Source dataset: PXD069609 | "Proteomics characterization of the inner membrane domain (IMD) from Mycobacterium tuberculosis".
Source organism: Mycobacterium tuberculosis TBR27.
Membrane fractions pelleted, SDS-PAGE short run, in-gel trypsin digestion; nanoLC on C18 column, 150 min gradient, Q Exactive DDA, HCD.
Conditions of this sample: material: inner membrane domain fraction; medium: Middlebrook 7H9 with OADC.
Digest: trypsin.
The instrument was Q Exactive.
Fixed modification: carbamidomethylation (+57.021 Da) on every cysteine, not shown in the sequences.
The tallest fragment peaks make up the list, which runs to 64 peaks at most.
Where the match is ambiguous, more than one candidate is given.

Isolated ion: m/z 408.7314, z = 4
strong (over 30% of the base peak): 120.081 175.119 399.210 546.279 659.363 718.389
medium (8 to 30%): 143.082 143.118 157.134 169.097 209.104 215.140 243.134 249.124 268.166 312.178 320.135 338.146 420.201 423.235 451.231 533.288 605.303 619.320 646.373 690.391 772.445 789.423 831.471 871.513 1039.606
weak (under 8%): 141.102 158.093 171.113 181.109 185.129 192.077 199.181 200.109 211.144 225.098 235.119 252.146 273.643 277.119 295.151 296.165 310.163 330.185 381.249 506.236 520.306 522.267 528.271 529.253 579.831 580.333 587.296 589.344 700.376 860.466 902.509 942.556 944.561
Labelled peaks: 175.12: y1, 312.18: y2, 399.21: y3, 200.11: y3^2, 546.28: y4, 273.64: y4^2, 659.36: y5, 330.19: y5^2, 772.45: y6, 871.51: y7, 942.56: y8, 1039.61: y9, 520.31: y9^2, 143.08: b2, 860.47: b9, 158.09: y1-17, 295.15: y2-17, 528.27: y4-18, 529.25: y4-17, 579.83: y10-18^2, 141.10: int(PA-28), 143.12: int(AV-28), 157.13: int(AL-28), 169.10: int(PA), 171.11: int(AV), 181.11: int(AH-28), 185.13: int(AL), 209.10: int(AH), 215.14: int(LE-28), 225.10: int(SH), 235.12: int(HP), 243.13: int(LE), 268.17: int(PAV), 320.14: int(EAH-18), 338.15: int(EAH), 381.25: int(PAVL), 451.23: int(LEAH), 120.08: immonium F, 580.33: y10-18^2 13C
Sequence: AALEAHPAVLLFSHR [almost certain, 99%]
Mods: none
Bond coverage: 10 of 14
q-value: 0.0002
Protein match: Glycerol-3-phosphate acyltransferase (plsB, P9WI61)
Species: Mycobacterium tuberculosis
Order not shown by the fragments: L3-H6